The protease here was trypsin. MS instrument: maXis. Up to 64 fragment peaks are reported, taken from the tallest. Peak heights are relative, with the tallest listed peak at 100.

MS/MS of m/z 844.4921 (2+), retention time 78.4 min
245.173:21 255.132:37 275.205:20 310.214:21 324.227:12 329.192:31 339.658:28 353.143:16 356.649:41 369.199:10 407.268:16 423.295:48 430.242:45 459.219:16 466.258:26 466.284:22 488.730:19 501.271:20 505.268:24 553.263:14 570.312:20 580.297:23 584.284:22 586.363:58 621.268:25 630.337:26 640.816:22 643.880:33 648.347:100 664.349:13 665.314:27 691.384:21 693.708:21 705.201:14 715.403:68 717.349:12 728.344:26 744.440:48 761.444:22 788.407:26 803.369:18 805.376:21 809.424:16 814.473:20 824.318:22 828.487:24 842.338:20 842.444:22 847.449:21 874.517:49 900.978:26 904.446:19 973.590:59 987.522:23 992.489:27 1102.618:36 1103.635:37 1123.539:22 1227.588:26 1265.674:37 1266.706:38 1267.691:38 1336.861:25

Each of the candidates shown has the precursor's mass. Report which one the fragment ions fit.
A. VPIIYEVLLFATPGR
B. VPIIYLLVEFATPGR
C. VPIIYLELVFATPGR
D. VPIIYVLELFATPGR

Candidate A. Matched ions (b and y): 14 for A, 9 for B, 10 for C and 10 for D.

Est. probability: 99%
Matched peaks: b3 = 310.214, int. PII = 324.227, y3 = 329.192, b4 = 423.295, y4 = 430.242, y5 = 501.271, int. IYEV = 505.268, b5 = 586.363, y6-H2O = 630.337, y6 = 648.347, b6 = 715.403, y7 = 761.444, b7 = 814.473, y8 = 874.517, y9 = 973.590, y10 = 1102.618, y11 = 1265.674